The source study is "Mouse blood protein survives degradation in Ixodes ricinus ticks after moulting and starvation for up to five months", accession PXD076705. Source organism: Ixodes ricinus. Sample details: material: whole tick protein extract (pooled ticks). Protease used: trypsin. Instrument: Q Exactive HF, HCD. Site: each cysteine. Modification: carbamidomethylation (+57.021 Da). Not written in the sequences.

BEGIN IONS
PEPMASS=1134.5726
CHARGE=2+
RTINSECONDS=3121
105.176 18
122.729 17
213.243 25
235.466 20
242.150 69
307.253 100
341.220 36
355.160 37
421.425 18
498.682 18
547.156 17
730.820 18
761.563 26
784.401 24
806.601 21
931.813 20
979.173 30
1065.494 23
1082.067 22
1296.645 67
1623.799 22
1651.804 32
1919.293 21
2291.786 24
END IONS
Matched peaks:
784.401 → y7
1296.645 → y12
242.150 → b2
341.220 → b3
355.160 → int(PEQ)
Proposed peptides:
1. IQVYNPEQPLQSSGFAFQSK (0.30)
2. LQVYNPEQPLQSSGFAFQSK (0.30)